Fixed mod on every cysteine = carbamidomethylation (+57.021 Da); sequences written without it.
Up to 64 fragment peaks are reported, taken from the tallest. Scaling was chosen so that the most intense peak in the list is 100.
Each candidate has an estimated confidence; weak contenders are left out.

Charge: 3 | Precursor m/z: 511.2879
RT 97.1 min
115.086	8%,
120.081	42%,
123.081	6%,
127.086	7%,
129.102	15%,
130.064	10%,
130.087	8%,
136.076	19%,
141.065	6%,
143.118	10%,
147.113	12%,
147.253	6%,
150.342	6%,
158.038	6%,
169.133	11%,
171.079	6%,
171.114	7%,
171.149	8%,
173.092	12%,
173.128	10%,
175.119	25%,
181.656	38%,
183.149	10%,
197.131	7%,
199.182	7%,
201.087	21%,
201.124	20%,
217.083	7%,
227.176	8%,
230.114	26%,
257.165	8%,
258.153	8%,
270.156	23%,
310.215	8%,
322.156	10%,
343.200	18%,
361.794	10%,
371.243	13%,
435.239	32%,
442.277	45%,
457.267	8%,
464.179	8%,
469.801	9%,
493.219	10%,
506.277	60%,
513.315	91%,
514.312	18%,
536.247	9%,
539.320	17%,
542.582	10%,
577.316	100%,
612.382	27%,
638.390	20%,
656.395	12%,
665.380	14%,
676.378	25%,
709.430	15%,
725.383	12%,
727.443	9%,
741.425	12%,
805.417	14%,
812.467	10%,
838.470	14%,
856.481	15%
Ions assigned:
175.12: y1
230.11: b2
322.16: y2
343.20: b3
371.24: y3-CH4SO
435.24: y3
442.28: y4-CH4SO
506.28: y4
513.32: y5-CH4SO
539.32: b5-H2O
577.32: y5
612.38: y6-CH4SO
638.39: b6-H2O
656.40: b6
676.38: y6
709.43: b7-H2O
727.44: b7
741.43: y7-CH4SO
805.42: y7
812.47: y8-CH4SO
838.47: b8-H2O
856.48: b8
Match: TQLLTVAEVAALM[Oxidation]R
Confidence: secure, 99%
Elemental formula: C66H118N18O21S
Calculated mass: 1530.8440 Da
Matched intensity: 56%
Cleavages seen: 10 of 13
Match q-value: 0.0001
Protein: Putative DNA-binding protein Rv0500A (Rv0500A, P9WKT7)
Organism: Mycobacterium tuberculosis
Observed mass: 1530.842 Da

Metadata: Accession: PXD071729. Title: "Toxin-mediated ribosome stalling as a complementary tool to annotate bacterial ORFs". This sample is of Mycobacterium tuberculosis H37Rv origin. For digestion, trypsin was used. Measurements were performed with Orbitrap Eclipse as the instrument.